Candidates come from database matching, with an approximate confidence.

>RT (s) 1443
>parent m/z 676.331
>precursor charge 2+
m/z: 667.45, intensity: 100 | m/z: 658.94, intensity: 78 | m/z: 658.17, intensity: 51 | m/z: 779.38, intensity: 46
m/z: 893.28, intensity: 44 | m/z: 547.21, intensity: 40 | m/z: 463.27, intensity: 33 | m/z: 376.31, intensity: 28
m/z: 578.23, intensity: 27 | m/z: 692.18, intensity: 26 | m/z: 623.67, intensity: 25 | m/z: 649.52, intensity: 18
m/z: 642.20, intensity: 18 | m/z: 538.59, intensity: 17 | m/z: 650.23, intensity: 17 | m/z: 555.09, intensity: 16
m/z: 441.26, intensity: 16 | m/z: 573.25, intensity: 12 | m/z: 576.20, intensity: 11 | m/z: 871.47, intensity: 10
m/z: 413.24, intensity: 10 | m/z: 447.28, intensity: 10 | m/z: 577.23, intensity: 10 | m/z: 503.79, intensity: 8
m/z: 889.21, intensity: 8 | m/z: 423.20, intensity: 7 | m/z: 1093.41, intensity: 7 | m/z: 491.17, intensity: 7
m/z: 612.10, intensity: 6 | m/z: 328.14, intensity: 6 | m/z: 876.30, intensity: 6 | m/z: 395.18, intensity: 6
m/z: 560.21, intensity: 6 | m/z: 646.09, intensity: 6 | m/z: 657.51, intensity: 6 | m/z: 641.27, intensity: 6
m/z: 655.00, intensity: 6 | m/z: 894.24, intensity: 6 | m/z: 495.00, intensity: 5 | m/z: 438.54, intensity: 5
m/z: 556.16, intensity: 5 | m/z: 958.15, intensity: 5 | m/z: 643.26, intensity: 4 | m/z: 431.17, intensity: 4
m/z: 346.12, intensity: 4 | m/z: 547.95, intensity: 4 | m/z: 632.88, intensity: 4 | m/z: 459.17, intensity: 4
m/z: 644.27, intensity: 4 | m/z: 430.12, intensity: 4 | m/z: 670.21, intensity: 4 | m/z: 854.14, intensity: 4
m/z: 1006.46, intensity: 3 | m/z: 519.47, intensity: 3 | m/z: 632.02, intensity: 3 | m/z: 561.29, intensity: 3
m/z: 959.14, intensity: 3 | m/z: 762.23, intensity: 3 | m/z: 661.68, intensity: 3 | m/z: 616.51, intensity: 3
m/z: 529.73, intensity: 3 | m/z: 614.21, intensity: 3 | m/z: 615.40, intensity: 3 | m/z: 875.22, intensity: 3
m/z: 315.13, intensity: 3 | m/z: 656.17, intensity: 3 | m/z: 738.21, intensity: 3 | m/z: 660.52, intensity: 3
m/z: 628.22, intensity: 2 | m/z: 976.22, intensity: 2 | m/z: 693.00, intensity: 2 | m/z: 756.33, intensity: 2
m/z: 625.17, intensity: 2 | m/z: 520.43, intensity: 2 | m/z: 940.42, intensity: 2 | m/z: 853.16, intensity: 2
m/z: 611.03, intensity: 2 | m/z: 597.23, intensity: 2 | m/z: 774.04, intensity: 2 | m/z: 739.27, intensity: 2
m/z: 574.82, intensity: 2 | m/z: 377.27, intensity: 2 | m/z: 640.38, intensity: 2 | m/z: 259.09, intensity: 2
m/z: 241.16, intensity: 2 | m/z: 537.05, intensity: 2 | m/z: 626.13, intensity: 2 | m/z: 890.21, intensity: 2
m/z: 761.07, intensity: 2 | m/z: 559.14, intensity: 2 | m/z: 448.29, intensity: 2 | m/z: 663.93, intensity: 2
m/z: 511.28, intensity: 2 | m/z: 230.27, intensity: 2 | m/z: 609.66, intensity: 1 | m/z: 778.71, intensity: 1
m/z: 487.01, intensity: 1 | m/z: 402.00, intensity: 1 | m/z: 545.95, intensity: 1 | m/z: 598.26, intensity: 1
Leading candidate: EESLNSNDSK[TMT6plex] (very high, 99%)
Mods: a TMT 6/10/11-plex tag on K10; Chemical formula: C51[13C]4H91N14[15N]O24; Monoisotopic mass: 1350.6466 Da; Backbone bonds with an ion: 8 of 9; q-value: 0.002; From protein: Ribosome quality control complex subunit NEMF (Nemf, Q8CCP0); Location: 789-798; Precursor neutral mass: 1350.647 Da
Labelled peaks: b_3-18 328.14 | b_3 346.12 | y_1 376.31 | y_1 iso1 377.27 | a_4 431.17 | b_4-18 441.26 | y_6^2+ 447.28 | b_4 459.17 | y_2 463.27 | y_7^2+ 503.79 | y_8^2+ 547.21 | b_5-18 555.09 | y_3-18 560.21 | b_5 573.25 | y_3 578.23 | b_6-18 642.20 | p-18^2+ 667.45 | y_4 692.18 | y_4 iso1 693.00 | b_7-18 756.33 | y_5 779.38 | b_8-18 871.47 | b_8 889.21 | b_8 iso1 890.21 | y_6 893.28 | y_6 iso1 894.24 | b_9 976.22 | y_7 1006.46 | y_8 1093.41

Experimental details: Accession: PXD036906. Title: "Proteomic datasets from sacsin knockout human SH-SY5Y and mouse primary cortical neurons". Biological source: Mus musculus. Proteins were subjected to digestion with trypsin. How were the ions fragmented? By CID. Low-resolution MS/MS; allow 0.5 m/z on fragment masses.